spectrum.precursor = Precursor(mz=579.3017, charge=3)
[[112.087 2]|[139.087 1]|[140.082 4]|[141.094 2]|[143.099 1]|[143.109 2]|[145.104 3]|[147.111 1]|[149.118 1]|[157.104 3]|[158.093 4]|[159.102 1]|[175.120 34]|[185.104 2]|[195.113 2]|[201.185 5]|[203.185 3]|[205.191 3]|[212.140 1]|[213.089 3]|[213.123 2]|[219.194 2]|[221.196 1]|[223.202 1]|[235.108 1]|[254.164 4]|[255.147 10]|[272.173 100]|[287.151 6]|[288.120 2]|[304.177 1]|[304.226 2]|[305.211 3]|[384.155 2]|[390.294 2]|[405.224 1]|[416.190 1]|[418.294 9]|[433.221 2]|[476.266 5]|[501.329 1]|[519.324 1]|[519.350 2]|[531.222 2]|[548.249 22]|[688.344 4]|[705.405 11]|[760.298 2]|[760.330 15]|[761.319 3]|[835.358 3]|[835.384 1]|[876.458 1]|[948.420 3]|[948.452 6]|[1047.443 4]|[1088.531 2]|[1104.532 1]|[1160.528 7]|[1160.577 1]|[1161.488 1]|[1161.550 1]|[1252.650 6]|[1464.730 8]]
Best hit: [iTRAQ8plex]-LTADFREDPDPR
Probability: 99%
Mods: an iTRAQ 8-plex tag on the N-terminus
Error: -0.6 ppm
Cleavages seen: 6 of 11
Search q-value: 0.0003
Protein's organism: Felis catus
Precursor neutral mass: 1734.883 Da
Order not shown by the fragments: A3-D4, F5-D8, P9-D10
Fragment annotation: [(175.120, "y1+"), (272.173, "y2+"), (418.294, "b1+"), (519.350, "b2+"), (705.405, "b4+"), (1252.650, "b8+"), (1464.730, "b10+"), (158.093, "y1-NH3+"), (254.164, "y2-H2O+"), (255.147, "y2-NH3+"), (501.329, "b2-H2O+"), (390.294, "a1+"), (213.089, "int(DP)"), (288.120, "int(TAD)"), (304.177, "int(FR)"), (433.221, "int(FRE)"), (548.249, "int(DFRE)"), (112.087, "R-NH3 immonium"), (305.211, "tag ion")]

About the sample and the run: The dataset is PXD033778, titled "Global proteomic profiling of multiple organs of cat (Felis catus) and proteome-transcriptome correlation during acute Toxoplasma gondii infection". The sample was obtained from Felis catus. Experimental condition: time: 7 days post-infection. For digestion, trypsin was used. Acquisition instrument: TripleTOF 5600.